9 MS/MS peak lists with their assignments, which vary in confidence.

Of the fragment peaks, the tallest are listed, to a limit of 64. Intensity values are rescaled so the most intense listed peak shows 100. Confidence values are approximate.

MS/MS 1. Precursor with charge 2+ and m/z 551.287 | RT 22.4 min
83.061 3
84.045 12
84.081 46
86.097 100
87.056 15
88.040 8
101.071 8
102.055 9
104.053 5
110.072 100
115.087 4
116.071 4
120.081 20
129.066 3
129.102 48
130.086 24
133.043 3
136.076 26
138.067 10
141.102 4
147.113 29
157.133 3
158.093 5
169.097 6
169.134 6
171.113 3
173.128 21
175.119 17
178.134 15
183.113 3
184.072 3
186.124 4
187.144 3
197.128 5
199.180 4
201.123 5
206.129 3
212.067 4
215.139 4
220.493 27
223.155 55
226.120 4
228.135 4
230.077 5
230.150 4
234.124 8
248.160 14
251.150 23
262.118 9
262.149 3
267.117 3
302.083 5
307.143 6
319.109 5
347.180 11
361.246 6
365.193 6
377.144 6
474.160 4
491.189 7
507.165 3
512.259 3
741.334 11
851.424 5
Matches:
#1 HINFNDLTK | near certain, 99%
Protein's organism: Plasmodium falciparum
Matched peaks: {"y1": 147.11, "y2": 248.16, "y3": 361.25, "y7": 851.42, "b2": 251.15, "b3": 365.19, "b4": 512.26, "b6": 741.33, "y1-H2O": 129.10, "y1-NH3": 130.09, "y2-H2O": 230.15, "b3-H2O": 347.18, "a2": 223.16, "int LT-CO": 187.14, "int LT-H2O": 197.13, "int LT": 215.14, "int IN": 228.14, "int ND": 230.08, "int NF-CO": 234.12, "int NF": 262.12, "int FND": 377.14, "int NFND": 491.19, "imm. K-NH3": 84.08, "imm. L/I": 86.10, "imm. N": 87.06, "imm. D": 88.04, "imm. H": 110.07, "imm. F": 120.08}

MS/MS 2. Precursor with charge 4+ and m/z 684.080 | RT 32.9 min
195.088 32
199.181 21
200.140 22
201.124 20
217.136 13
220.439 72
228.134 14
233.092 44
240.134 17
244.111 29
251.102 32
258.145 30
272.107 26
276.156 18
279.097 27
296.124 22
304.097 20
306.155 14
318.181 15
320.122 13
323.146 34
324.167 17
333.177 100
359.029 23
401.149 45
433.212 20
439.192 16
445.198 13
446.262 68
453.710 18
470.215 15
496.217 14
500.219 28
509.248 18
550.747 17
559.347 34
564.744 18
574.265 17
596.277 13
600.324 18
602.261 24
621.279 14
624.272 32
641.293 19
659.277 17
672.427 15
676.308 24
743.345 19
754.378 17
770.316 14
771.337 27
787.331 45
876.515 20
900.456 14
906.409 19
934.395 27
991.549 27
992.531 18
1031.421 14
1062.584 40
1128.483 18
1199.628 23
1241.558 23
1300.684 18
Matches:
#1 YDSVHGQFPC[Propionamide]EVTHADGFLLIGEK | likely, 70%
Matched peaks: {"y2": 276.16, "y3": 333.18, "y4": 446.26, "y5": 559.35, "y6": 672.43, "y8": 876.52, "y9": 991.55, "y10": 1062.58, "y11": 1199.63, "y11²⁺": 600.32, "y12": 1300.68, "y16²⁺": 900.46, "b2": 279.10, "b5": 602.26, "b6": 659.28, "b7": 787.33, "b8": 934.40, "b18²⁺": 1031.42, "y2-H2O": 258.15, "b7-NH3": 770.32, "a2": 251.10, "a5": 574.27, "a8": 906.41, "int SVH-H2O": 306.16, "int GFL": 318.18, "int DGF": 320.12, "int HGQ": 323.15, "int SVH": 324.17, "int PC[Propionamide]E": 401.15, "int DSVH": 439.19, "int HGQF": 470.22, "int PC[Propionamide]EV": 500.22}

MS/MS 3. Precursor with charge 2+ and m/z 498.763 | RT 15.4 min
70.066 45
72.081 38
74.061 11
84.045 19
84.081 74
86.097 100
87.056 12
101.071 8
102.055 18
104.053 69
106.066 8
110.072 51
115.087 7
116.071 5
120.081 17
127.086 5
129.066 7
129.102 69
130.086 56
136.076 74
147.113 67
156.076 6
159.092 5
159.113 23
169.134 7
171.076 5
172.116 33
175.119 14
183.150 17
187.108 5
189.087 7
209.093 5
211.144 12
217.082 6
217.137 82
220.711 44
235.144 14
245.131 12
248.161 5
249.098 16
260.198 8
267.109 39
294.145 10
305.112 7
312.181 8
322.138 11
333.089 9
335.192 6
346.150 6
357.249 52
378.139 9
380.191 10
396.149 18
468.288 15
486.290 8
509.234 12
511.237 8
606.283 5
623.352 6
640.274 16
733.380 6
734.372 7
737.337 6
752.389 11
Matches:
#1 MLEHEPIK | near certain, 99%
Protein's organism: Plasmodium falciparum
Matched peaks: {"y1": 147.11, "y2": 260.20, "y3": 357.25, "y4": 486.29, "y5": 623.35, "y5²⁺": 312.18, "y6": 752.39, "b2": 245.13, "b4": 511.24, "b5": 640.27, "b6": 737.34, "y1-H2O": 129.10, "y1-NH3": 130.09, "y4-H2O": 468.29, "y6-H2O": 734.37, "a2": 217.14, "int PI-CO": 183.15, "int PI": 211.14, "int EH-H2O": 249.10, "int EH": 267.11, "int EHE-H2O": 378.14, "int LEH": 380.19, "int EHE": 396.15, "int LEHE": 509.23, "imm. P": 70.07, "imm. E-H2O": 84.05, "imm. K-NH3": 84.08, "imm. L/I": 86.10, "imm. E": 102.06, "imm. M": 104.05, "imm. H": 110.07}

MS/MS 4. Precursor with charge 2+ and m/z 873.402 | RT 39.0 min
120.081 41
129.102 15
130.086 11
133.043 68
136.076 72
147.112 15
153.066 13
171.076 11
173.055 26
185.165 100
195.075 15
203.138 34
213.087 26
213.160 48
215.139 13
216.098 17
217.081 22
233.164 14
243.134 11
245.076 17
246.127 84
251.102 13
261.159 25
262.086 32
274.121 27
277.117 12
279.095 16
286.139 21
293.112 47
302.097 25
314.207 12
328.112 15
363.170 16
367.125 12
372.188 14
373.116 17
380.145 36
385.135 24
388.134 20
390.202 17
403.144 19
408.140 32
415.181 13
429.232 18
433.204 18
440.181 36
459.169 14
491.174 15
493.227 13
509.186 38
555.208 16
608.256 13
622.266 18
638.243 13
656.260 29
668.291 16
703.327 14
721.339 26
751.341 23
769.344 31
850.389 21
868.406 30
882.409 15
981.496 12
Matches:
#1 LVTDYEFLGDETC[Carbamidomethyl]IA | near certain, 99%
Protein's organism: Plasmodium falciparum
Matched peaks: {"y2": 203.14, "y3": 363.17, "b2": 213.16, "b3": 314.21, "b4": 429.23, "b6": 721.34, "b7": 868.41, "b8": 981.50, "b6-H2O": 703.33, "b7-H2O": 850.39, "a2": 185.17, "int LGD": 286.14, "int GDE": 302.10, "int EFL-H2O": 372.19, "int TDY": 380.15, "int EFL": 390.20, "int GDET": 403.14, "int DYE": 408.14, "int LGDE": 415.18, "int FLGD": 433.20, "int YEF": 440.18, "int TDYE": 509.19, "int DYEF": 555.21, "imm. F": 120.08, "imm. C(cam)": 133.04, "imm. Y": 136.08}

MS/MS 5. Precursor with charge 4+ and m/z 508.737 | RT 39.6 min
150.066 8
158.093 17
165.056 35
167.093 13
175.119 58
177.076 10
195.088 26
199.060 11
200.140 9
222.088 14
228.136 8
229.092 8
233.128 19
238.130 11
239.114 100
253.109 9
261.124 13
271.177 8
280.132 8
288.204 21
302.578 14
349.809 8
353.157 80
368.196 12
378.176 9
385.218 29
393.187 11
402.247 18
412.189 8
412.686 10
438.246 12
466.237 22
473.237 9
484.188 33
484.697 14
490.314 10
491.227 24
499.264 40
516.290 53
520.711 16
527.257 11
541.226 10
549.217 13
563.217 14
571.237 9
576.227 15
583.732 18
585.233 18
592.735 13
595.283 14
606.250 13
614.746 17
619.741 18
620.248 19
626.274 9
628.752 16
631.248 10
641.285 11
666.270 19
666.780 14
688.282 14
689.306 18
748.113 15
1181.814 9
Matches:
#1 THNLEPYFESFINNLR + a calcium ion in place of two protons (+37.947 Da) (site open) | very likely, 90%
Protein's organism: Homo sapiens
Matched peaks: {"y1": 175.12, "y2": 288.20, "y3": 402.25, "y4": 516.29, "b2": 239.11, "b3": 353.16, "b4": 466.24, "b8²⁺": 520.71, "b9²⁺": 585.23, "b10²⁺": 628.75, "y1-NH3": 158.09, "y2-NH3": 271.18, "y3-NH3": 385.22, "y4-NH3": 499.26, "b9-H2O²⁺": 576.23, "b10-H2O²⁺": 619.74, "a4": 438.25, "int NL-CO": 200.14, "int NL": 228.14, "int NN": 229.09, "int PY-CO": 233.13, "int PY": 261.12, "b10-H2O²⁺ iso1": 620.25}

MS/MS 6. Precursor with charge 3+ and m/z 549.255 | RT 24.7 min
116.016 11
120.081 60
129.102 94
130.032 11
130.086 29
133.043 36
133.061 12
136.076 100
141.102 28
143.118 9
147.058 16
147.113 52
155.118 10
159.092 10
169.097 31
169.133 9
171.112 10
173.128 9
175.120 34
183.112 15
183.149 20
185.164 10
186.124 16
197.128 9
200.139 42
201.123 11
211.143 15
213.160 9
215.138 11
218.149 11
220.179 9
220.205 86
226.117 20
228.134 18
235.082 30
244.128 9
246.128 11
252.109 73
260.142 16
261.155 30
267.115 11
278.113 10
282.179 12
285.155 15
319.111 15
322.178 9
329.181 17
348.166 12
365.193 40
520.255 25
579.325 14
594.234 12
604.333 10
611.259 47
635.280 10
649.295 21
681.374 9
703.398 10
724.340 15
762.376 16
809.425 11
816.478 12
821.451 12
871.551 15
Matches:
#1 NHIMDLC[Carbamidomethyl]IEC[Propionamide]QAK | likely, 75%
Matched peaks: {"y1": 147.11, "y2": 218.15, "y4": 520.26, "y5": 649.30, "y6": 762.38, "b2": 252.11, "b3": 365.19, "b5": 611.26, "b6": 724.34, "y1-H2O": 129.10, "y1-NH3": 130.09, "y2-H2O": 200.14, "y2-NH3": 201.12, "y3-NH3": 329.18, "b2-NH3": 235.08, "b3-NH3": 348.17, "b5-NH3": 594.23, "imm. C(cam)": 133.04}

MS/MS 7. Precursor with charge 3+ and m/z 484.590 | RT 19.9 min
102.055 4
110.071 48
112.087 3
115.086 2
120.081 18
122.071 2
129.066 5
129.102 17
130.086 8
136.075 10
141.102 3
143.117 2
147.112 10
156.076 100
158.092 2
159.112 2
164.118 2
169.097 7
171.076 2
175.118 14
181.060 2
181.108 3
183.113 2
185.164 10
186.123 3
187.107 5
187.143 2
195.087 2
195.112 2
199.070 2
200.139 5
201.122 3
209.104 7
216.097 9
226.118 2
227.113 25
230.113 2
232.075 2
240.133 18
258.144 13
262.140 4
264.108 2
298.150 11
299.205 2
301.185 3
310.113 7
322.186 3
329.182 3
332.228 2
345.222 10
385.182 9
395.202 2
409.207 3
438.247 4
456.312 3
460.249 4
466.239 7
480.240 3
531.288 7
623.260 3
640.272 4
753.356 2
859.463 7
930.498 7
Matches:
#1 VIDGHAGGTIADVAR | very likely, 85%
Protein's organism: Plasmodium falciparum
Matched peaks: {"y1": 175.12, "y3": 345.22, "y4": 460.25, "y5": 531.29, "y9": 859.46, "y10": 930.50, "y1-NH3": 158.09, "a2": 185.16, "int GGT": 216.10, "int DGH": 310.11, "int GGTI": 329.18, "imm. H": 110.07, "imm. R-NH3": 112.09}

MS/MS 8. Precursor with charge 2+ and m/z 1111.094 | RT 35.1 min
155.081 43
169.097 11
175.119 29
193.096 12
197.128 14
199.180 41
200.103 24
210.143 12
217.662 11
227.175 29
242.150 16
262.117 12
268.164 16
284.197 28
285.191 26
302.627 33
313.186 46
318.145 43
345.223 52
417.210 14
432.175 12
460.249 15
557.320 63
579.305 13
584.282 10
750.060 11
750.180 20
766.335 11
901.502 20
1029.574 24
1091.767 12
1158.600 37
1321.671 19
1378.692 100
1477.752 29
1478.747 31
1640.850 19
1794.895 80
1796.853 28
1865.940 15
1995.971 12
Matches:
#1 LIGAAPGYVGYEQGGLLTDAVR at M+1 | near certain, 99%
Protein's organism: Plasmodium falciparum
Matched peaks: {"y1": 175.12, "y3": 345.22, "y4": 460.25, "y9": 901.50, "y10": 1029.57, "y11": 1158.60, "y12": 1321.67, "y13": 1378.69, "y14": 1477.75, "y17": 1794.90, "y18": 1865.94, "b2": 227.18, "b3": 284.20, "a2": 199.18, "int PG": 155.08, "int AP": 169.10, "int GAA": 200.10, "int IGA": 242.15, "int IGAA": 313.19, "int PGY": 318.15, "int PGYV": 417.21, "y14 iso1": 1478.75}

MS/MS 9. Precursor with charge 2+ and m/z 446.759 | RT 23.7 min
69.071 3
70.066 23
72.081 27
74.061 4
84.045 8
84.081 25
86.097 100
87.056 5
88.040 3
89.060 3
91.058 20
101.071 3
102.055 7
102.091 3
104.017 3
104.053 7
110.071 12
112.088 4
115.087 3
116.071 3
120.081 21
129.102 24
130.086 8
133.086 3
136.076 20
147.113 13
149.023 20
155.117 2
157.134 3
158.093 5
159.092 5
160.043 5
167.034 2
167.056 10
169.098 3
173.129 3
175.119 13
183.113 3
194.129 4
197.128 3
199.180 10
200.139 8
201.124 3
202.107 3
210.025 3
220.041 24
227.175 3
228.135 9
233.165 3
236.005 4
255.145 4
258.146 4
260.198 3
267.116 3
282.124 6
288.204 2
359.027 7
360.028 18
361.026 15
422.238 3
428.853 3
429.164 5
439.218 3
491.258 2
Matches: no reliable match

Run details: In terms of species, the sample is from Plasmodium falciparum 3D7. Experimental condition: genotype: episomal PfRbx1-myc expression; treatment: Myc-Trap immunoprecipitation; extract: anti-Myc immunoprecipitate eluate. Proteins were cut into peptides with trypsin. Tandem mass spectra were obtained on Q Exactive HF by means of HCD fragmentation.